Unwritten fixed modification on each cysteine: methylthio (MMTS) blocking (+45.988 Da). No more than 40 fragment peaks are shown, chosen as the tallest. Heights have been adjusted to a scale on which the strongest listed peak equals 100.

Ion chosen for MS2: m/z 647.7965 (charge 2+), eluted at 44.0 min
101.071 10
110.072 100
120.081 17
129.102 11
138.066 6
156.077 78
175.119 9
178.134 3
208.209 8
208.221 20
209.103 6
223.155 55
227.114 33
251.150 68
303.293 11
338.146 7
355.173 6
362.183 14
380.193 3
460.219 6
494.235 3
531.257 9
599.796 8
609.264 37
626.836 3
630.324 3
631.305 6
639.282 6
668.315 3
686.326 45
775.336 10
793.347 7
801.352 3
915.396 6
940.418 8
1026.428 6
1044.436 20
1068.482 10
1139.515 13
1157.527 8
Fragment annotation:
y1 +H: 156.08
y2 +A: 227.11
y3 +Q: 355.17
y6 +PSF: 686.33
y7 +D: 801.35
y8 +N: 915.40
y9 +E: 1044.44
y10 +L: 1157.53
b2 +HL: 251.15
b3 +E: 380.19
b4 +N: 494.24
b5 +D: 609.26
b7 +PS: 793.35
b8 +F: 940.42
b9 +Q: 1068.48
b10 +A: 1139.52
y1-H2O: 138.07
y2-H2O: 209.10
y3-NH3: 338.15
y6-H2O: 668.32
y9-H2O: 1026.43
b3-H2O: 362.18
b7-H2O: 775.34
a2: 223.16
prec-NH3++: 639.28
int(PSFQ): 460.22
int(PSFQA): 531.26
Q immonium: 101.07
H immonium: 110.07
F immonium: 120.08
Ranking:
  HLENDPSFQAH, very high
Chemical formula: C56H79N17O19; Mass error: +3.6 ppm; Cleavages seen: 9 of 10; Precursor neutral mass: 1293.578 Da; Cleavage: one end was not made by the enzyme; Order taken from the database: P6-S7

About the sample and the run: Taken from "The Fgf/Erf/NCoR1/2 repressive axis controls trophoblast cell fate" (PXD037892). Sample species: Mus musculus. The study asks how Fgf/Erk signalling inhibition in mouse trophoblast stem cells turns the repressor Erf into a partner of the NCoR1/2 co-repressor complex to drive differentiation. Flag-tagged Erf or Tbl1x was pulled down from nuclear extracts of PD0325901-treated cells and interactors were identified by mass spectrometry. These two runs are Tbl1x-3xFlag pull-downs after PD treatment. The sample: strain: TSGFP trophoblast stem cell line; material: trophoblast stem cells; genotype: Tbl1x-3xFlag overexpression; treatment: PD0325901; dose: 3 µM; extract: anti-FLAG co-immunoprecipitation of nuclear extract, on-bead digest; method: Q Exactive HF. Protein digestion was performed with trypsin. Peptides were fragmented with HCD.